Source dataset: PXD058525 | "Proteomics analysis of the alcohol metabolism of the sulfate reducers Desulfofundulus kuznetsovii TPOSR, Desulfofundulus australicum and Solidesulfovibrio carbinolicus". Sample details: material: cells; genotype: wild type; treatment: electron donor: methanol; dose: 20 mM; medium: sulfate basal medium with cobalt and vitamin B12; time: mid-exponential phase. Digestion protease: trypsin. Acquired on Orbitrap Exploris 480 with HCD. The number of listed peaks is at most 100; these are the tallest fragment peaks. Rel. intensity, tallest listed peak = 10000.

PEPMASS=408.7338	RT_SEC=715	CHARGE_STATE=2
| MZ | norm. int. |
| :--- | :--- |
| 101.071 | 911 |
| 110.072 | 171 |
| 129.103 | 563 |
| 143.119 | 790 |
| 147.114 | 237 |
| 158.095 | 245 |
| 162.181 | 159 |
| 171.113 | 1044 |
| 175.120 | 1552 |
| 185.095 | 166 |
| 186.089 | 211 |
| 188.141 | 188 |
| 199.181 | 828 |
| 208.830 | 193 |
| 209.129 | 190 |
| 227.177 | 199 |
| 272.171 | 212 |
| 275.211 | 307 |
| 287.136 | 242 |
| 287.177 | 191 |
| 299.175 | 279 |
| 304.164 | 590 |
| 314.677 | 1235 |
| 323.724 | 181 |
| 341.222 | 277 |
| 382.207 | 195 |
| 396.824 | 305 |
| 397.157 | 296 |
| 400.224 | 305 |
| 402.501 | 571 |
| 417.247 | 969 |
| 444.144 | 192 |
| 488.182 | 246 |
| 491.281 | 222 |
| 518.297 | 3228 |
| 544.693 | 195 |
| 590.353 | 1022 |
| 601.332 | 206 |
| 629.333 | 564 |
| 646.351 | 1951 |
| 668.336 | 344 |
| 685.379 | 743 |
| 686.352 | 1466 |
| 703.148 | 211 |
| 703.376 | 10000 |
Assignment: IGQTLER
Est. probability: 0.99
Chemical formula: C34H61N11O12
Monoisotopic mass: 815.4501 Da
Mass error: +3.6 ppm
Explained intensity: 77%
Cleavages seen: 6 of 6
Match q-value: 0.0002
Precursor neutral mass: 815.453 Da
Labelled peaks: 175.120 y1, 304.164 y2, 417.247 y3, 518.297 y4, 646.351 y5, 703.376 y6, 171.113 b2, 299.175 b3, 400.224 b4, 158.095 y1-NH3, 287.136 y2-NH3, 629.333 y5-NH3, 314.677 y5-H2O++, 685.379 y6-H2O, 686.352 y6-NH3, 382.207 b4-H2O, 143.119 a2, 186.089 int. GQ, 101.071 Imm-Q